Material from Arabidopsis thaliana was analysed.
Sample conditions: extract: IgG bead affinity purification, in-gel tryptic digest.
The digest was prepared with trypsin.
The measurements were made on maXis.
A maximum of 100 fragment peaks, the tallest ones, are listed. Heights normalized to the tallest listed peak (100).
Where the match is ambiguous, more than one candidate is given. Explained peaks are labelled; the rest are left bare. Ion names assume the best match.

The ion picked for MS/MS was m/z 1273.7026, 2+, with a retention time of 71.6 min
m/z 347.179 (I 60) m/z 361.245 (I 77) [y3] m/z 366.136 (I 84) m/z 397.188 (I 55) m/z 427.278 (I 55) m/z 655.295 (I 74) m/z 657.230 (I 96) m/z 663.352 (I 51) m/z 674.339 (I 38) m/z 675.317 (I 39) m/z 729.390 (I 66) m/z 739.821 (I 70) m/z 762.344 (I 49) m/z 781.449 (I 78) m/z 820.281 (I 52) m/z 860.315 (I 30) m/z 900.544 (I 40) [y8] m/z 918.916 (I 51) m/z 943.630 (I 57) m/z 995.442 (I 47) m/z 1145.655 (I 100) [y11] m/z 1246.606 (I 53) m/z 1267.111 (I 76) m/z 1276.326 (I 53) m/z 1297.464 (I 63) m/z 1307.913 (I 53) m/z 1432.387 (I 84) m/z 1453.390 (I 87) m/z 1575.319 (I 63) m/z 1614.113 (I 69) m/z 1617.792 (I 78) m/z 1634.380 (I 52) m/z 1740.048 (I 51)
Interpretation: LFELLSELVEEVGSTNVVQVITK (0.60)
Measured neutral mass: 2545.391 Da